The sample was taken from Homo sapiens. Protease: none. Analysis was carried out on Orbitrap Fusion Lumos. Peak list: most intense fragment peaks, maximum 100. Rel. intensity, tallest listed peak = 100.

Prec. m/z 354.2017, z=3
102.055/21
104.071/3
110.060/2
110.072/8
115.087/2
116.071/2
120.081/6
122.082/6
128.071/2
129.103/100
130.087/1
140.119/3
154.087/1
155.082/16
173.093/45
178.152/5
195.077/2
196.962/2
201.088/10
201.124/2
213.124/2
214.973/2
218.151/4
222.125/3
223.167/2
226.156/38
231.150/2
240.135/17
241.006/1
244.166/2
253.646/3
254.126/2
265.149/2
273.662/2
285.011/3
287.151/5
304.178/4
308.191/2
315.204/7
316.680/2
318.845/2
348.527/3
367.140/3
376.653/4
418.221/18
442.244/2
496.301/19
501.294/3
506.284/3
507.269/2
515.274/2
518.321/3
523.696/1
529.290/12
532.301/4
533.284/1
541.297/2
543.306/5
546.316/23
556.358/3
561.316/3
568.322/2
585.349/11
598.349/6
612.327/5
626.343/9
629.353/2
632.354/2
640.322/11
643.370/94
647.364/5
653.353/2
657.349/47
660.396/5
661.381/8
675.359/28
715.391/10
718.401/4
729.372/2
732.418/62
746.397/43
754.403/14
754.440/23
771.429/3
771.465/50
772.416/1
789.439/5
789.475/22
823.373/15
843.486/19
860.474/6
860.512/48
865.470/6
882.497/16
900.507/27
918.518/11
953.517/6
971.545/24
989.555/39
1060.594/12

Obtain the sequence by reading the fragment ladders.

Precursor (3+) at m/z 354.2017: neutral mass 1059.583 Da.

y-ion series, C-terminus onward, starting at 19.018 (water plus a proton):
y2 218.151: +199.133 = a gap that could be A + K
y3 315.204: +97.053 = P
y5 585.349: +270.145 = a gap that could be N + R
y6 732.418: +147.069 = F
y7 860.512: +128.094 = K
y8 989.555: +129.043 = E
From the final y ion to the full peptide (MH+): 71.04 = A

b series | from N-terminus | start H+ (1.007):
b2 201.088: +200.081 = a gap that could be A + E, or C + P
b? 632.354: +431.266 = unidentified residues
b? 746.397: +114.043 = N
b? 971.545: +225.148 = a gap that could be K + P
Step from the final b ion to the whole peptide (MH+ - H2O): 71.03 = A

Across the two ladders, b 632.354 to the complement of y 585.349: 156.11 = R
Across the two ladders, b 971.545 to the complement of y 218.151: 128.10 = K

The match is AEKFRNPKA (calculated mass 1059.583 Da).

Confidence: 99%
Marked peaks: 218.151 [y2], 315.204 [y3], 585.349 [y5], 732.418 [y6], 860.512 [y7], 989.555 [y8], 201.088 [b2], 632.354 [b5], 316.680 [b5^2+], 746.397 [b6], 971.545 [b8], 201.124 [y2-NH3], 568.322 [y5-NH3], 715.391 [y6-NH3], 843.486 [y7-NH3], 729.372 [b6-NH3], 173.093 [a2], 718.401 [a6], 348.527 [prec-NH3^3+], 1060.594 [prec], 418.221 [internal-FRN], 496.301 [internal-RNPK], 515.274 [internal-FRNP], 546.316 [internal-KFRN], 561.316 [internal-EKFR], 102.055 [Imm-E], 120.081 [Imm-F]